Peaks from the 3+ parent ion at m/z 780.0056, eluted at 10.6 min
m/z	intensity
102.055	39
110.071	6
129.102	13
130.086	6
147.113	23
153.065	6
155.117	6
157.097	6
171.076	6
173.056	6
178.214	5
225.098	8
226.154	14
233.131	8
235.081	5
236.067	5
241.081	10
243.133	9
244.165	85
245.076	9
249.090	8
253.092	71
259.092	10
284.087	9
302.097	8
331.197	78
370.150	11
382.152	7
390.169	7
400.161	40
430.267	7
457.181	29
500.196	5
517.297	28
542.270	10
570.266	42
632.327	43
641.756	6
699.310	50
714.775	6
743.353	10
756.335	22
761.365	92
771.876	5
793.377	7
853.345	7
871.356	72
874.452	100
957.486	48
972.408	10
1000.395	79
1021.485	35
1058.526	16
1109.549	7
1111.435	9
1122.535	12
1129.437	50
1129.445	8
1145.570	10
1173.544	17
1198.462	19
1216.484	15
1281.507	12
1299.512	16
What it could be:
1) DHFGLEGDEESTM(ox)LEDSVSPK | 0.99
Formula: C97H148N24O41S
Mass error: -0.2 ppm
Matched intensity: 87%
Cleavages seen: 19 of 20
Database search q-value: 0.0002
Stretches of unproven order: D1-H2
Peak annotations: 102.055 -> E immonium, 110.071 -> H immonium, 129.102 -> y1-H2O, 130.086 -> y1-NH3, 147.113 -> y1, 157.097 -> y3-H2O++, 173.056 -> int GD, 225.098 -> a2, 226.154 -> y2-H2O, 235.081 -> b2-H2O, 241.081 -> int EE-H2O, 243.133 -> int LE, 244.165 -> y2, 245.076 -> int DE, 249.090 -> int TM(ox), 253.092 -> b2, 259.092 -> int EE, 284.087 -> int EGD-H2O, 302.097 -> int EGD, 331.197 -> y3, 382.152 -> b3-H2O, 390.169 -> int M(ox)LE, 400.161 -> b3, 430.267 -> y4, 457.181 -> b4, 517.297 -> y5, 542.270 -> a5, 570.266 -> b5, 632.327 -> y6, 699.310 -> b6, 743.353 -> y7-H2O, 756.335 -> b7, 761.365 -> y7, 853.345 -> b8-H2O, 871.356 -> b8, 874.452 -> y8, 957.486 -> y9-CH4SO, 972.408 -> a9, 1000.395 -> b9, 1021.485 -> y9, 1111.435 -> b10-H2O, 1122.535 -> y10, 1129.445 -> b10, 1145.570 -> y11-CH4SO, 1198.462 -> b11-H2O, 1216.484 -> b11, 1299.512 -> b12-H2O

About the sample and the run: The protease here was trypsin. Spectra were acquired on Orbitrap Fusion Lumos.